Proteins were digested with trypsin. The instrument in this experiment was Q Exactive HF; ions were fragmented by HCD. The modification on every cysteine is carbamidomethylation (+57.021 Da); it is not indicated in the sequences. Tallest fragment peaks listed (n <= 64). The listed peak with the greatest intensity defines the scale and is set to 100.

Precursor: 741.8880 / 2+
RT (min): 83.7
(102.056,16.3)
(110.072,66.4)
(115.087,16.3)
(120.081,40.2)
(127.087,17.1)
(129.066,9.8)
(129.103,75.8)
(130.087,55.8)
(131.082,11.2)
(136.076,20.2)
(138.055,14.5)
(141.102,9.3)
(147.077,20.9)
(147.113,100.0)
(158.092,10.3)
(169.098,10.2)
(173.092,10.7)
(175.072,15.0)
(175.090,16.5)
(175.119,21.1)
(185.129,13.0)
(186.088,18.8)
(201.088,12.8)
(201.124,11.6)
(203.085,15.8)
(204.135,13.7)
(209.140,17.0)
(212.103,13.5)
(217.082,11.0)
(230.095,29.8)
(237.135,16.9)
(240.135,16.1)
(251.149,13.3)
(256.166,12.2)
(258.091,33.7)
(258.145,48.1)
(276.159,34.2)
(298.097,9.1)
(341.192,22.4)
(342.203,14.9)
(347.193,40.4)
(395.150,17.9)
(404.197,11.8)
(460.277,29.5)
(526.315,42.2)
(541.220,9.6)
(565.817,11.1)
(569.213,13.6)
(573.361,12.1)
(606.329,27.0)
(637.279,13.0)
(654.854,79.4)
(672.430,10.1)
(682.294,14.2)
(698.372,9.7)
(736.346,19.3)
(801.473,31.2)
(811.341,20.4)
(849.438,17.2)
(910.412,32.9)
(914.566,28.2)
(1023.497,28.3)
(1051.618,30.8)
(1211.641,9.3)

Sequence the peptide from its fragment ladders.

The precursor has m/z 741.8880 and charge 2+, which gives a neutral mass of 1481.761 Da.

Reading from the C-terminal end, the y series starts at water plus a proton (19.018):
y1 147.113: +128.095 = K
y2 276.159: +129.046 = E
y3 347.193: +71.034 = A
y4 460.277: +113.084 = L/I
y5 573.361: +113.084 = L/I
y6 672.430: +99.069 = V
y7 801.473: +129.043 = E
y8 914.566: +113.093 = L/I
y9 1051.618: +137.052 = H
y10 1211.641: +160.023 = C(+57.02)
MH+ exceeds the last y ion by 271.13, corresponding to possibly D + R (order not shown)

b ladder, starting at 1.007 for a proton, read from the N-terminus:
b2 175.072: +174.065 = possibly S + S
b ion 569.213: +394.141 = a stretch that the mass alone does not identify
b ion 682.294: +113.081 = L/I
b ion 811.341: +129.047 = E
b ion 910.412: +99.071 = V
b ion 1023.497: +113.085 = L/I

Joining the ladders at b 175.072 and y 1211.641: 97.06 = P

What the steps support is <gap 174.065>PCHLEVLLAEK; they leave the rest open. Each L may be isoleucine.

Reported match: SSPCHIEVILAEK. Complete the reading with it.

SS weighs 174.064, for the gap of 174.065.
Calculated mass 1481.755 Da; observed 1481.761 Da.

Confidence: very high
What each peak is:
102.06  immonium E
110.07  immonium H
129.10  y_1-H2O
130.09  y_1-NH3
147.08  a_2
147.11  y_1
173.09  int. AE-CO
175.07  b_2
185.13  int. LA
201.09  int. AE
230.10  int. PC-CO
251.15  int. HI
258.09  int. PC
258.15  y_2-H2O
276.16  y_2
298.10  int. CH
342.20  int. IEV
347.19  y_3
395.15  int. PCH
460.28  y_4
526.32  y_9++
541.22  a_5
569.21  b_5
573.36  y_5
606.33  y_10++
637.28  int. PCHIE
654.85  y_11++
672.43  y_6
682.29  b_6
698.37  y_12++
736.35  int. PCHIEV
801.47  y_7
811.34  b_7
910.41  b_8
914.57  y_8
1023.50  b_9
1051.62  y_9
1211.64  y_10